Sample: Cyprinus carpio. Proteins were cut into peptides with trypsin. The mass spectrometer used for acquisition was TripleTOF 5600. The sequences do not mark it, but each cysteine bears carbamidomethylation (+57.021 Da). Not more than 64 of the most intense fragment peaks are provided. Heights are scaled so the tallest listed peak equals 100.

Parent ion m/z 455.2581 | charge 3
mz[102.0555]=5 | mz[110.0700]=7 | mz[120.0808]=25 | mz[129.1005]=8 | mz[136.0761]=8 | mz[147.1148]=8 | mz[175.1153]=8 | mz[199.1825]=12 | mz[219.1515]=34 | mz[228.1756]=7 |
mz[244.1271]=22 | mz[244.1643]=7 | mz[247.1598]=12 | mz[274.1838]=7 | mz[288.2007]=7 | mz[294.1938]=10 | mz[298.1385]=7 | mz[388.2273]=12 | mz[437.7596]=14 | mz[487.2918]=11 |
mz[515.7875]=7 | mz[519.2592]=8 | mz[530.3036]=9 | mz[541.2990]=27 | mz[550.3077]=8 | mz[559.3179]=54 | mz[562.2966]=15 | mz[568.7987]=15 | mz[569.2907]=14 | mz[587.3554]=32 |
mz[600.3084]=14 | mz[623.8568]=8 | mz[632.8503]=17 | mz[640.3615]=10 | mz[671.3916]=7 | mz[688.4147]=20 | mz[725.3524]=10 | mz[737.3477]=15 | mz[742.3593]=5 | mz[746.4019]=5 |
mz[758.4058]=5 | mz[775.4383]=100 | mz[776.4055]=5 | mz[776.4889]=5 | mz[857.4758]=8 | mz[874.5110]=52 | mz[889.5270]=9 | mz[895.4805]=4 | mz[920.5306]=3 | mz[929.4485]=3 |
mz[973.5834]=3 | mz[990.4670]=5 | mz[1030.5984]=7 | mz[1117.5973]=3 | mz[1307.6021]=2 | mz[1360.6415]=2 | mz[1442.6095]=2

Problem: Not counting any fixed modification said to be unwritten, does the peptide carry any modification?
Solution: No modifications to list.

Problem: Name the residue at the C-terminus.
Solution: R (arginine).

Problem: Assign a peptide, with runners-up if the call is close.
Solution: VFSGVVSTGQKVR (confidence 90%)

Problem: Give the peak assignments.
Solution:
y2	274.1838
y5	587.3554
y6	688.4147
y7	775.4383
y7++	388.2273
y8	874.5110
y8++	437.7596
y9	973.5834
y9++	487.2918
y10	1030.5984
y11++	559.3179
y12++	632.8503
y6-NH3	671.3916
y7-NH3	758.4058
y8-NH3	857.4758
y11-H2O++	550.3077
y12-H2O++	623.8568
a2	219.1515
int(SGV)	244.1271
imm(F)	120.0808

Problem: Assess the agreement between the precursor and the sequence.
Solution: Computed m/z 455.2613, giving -6.9 ppm error.

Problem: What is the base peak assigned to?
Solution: The signal at m/z 775.4383 is annotated y7: the last 7 residues (STGQKVR), charge 1+.

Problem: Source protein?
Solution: Eukaryotic translation elongation factor 2, like 2 (A0A8C1KSR6), residues 422 to 434 (shared; other genes: 52).

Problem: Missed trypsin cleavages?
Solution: 1, on the C-terminal side of K11.